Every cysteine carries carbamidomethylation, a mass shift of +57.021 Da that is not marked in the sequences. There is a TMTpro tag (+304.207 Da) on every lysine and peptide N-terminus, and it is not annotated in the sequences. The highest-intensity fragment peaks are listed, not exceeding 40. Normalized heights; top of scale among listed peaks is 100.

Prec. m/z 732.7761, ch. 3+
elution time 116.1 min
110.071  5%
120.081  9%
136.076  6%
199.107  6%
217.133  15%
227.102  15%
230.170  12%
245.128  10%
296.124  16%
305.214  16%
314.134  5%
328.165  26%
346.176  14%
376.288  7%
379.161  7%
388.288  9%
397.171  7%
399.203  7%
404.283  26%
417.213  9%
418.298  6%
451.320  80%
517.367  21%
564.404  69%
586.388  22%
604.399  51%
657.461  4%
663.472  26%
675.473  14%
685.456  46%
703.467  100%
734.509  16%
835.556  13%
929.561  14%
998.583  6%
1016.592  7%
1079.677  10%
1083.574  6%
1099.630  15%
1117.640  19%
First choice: VLSVPESTPFTAVLK 0.99
Modified residues: only the fixed ones; Chemical formula: C90[13C]14H172N18[15N]4O28; Monoisotopic mass: 2195.3063 Da; Error: +0.1 ppm; Share of listed intensity explained: 91%; Cleavages seen: 12 of 14; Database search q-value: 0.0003; Protein: Ubiquitin-fold modifier 1 (Ufm1, P61961); Species: Mus musculus
Ions assigned: 451.320 = y1 | 564.404 = y2 | 663.472 = y3 | 734.509 = y4 | 835.556 = y5 | 1079.677 = y7 | 404.283 = b1 | 517.367 = b2 | 604.399 = b3 | 703.467 = b4 | 929.561 = b6 | 1016.592 = b7 | 1117.640 = b8 | 586.388 = b3-18 | 685.456 = b4-18 | 998.583 = b7-18 | 1099.630 = b8-18 | 376.288 = a1 | 675.473 = a4 | 199.107 = TP internal | 217.133 = PF-28 internal | 227.102 = PE internal | 245.128 = PF internal | 296.124 = PES-18 internal | 314.134 = PES internal | 328.165 = TPF-18 internal | 346.176 = TPF internal | 417.213 = PFTA internal | 120.081 = immonium F | 305.214 = tag ion

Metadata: Biological source: Mus musculus. Conditions of this sample: material: chondrocytes; extract: total protein (unenriched); fraction: 06. Peptides were generated by digestion with trypsin. For these measurements the instrument was Orbitrap Fusion Lumos.